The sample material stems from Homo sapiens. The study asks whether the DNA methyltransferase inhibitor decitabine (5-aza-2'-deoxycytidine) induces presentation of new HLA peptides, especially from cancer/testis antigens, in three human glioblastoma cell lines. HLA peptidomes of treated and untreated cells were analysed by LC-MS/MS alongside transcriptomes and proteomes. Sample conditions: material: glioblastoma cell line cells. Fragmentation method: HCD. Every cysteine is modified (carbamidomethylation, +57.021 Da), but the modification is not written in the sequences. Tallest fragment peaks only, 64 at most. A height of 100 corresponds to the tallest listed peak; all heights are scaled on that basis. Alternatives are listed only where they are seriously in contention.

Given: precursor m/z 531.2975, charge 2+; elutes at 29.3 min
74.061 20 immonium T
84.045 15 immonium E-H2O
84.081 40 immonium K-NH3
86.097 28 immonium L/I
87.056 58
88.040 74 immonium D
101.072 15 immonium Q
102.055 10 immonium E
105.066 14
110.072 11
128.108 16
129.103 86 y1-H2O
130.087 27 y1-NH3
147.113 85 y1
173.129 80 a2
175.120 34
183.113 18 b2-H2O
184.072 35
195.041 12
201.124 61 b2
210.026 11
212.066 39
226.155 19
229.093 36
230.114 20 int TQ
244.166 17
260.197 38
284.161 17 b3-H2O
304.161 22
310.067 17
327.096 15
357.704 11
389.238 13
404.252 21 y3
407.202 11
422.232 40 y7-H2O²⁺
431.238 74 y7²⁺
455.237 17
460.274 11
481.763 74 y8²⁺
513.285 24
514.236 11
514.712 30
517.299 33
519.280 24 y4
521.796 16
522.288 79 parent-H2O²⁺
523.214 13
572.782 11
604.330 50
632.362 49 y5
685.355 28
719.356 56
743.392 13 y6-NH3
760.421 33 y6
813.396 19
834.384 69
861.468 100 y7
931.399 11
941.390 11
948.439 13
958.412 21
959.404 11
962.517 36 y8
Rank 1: VTTQIDKEK
Match confidence: confident
Modifications: none
Chemical formula: C45H80N12O17
Calculated mass: 1060.5764 Da
Bonds covered: 7 of 8
Organism: Homo sapiens
Precursor neutral mass: 1060.580 Da
Order not shown by the fragments: K7-E8